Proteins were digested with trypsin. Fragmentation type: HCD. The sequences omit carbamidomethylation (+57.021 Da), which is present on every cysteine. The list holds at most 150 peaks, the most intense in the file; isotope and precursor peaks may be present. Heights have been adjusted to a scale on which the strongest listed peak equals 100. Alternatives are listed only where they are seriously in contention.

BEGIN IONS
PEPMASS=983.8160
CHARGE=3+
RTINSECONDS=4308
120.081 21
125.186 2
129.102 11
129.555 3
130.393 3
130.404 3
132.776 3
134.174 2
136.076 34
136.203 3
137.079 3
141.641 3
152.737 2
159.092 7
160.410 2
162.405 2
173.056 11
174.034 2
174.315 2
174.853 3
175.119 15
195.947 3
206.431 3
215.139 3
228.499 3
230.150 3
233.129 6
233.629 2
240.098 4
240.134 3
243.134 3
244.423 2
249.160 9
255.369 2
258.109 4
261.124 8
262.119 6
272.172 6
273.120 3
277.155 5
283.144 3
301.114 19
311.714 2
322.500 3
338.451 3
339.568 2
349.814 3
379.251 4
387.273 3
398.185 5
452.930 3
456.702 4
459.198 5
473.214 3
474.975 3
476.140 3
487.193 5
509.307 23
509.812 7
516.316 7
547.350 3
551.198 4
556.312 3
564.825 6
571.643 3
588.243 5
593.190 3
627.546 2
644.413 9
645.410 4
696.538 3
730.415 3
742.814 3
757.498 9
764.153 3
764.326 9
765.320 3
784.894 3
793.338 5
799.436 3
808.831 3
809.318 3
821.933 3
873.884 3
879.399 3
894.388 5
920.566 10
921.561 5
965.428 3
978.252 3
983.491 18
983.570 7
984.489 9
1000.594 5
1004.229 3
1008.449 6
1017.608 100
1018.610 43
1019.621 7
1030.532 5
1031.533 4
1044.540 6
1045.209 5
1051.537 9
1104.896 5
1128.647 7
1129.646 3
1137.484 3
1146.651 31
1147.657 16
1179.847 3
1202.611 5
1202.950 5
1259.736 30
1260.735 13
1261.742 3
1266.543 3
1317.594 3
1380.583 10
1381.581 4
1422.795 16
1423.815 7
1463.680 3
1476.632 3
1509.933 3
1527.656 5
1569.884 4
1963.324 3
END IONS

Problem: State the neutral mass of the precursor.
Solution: 2948.426 Da, which is the difference m/z − 1.00728 multiplied by 3.

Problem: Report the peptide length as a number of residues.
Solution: 22 residues in total.

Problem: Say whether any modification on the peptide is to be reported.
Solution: Yes, namely carbamylation on the N-terminus.

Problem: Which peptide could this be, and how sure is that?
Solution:
  (carb)-EQWTKYEEENFYLEPYLKEVIR: 99%

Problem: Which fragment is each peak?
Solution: [(120.081, "Imm-F"), (136.076, "Imm-Y"), (137.079, "Imm-Y 13C"), (159.092, "Imm-W"), (173.056, "b1"), (175.119, "y1"), (215.139, "internal LE-CO"), (230.150, "internal TK"), (233.129, "internal PY-CO"), (243.134, "internal LE"), (249.160, "internal YL-CO"), (261.124, "internal PY"), (262.119, "internal NF"), (273.120, "a2"), (277.155, "internal YL"), (301.114, "b2"), (379.251, "y6++"), (387.273, "y3"), (459.198, "a3"), (487.193, "b3"), (509.307, "y8++"), (509.812, "y8++ 13C"), (516.316, "y4"), (551.198, "internal YEEE"), (564.825, "y9-H2O++"), (588.243, "b4"), (644.413, "y5"), (645.410, "y5 13C"), (730.415, "internal PYLKEV"), (757.498, "y6"), (764.326, "b11++"), (879.399, "b6"), (920.566, "y7"), (921.561, "y7 13C"), (1000.594, "y8-NH3"), (1008.449, "b7"), (1017.608, "y8"), (1018.610, "y8 13C"), (1019.621, "y8 13C2"), (1128.647, "y9-H2O"), (1129.646, "y9-H2O 13C"), (1137.484, "b8"), (1146.651, "y9"), (1147.657, "y9 13C"), (1259.736, "y10"), (1260.735, "y10 13C"), (1261.742, "y10 13C2"), (1266.543, "b9"), (1380.583, "b10"), (1381.581, "b10 13C"), (1422.795, "y11"), (1527.656, "b11"), (1569.884, "y12")]

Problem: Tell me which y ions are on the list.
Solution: y1, y3, y4, y5, y6, y7, y8, y9, y10, y11 and y12.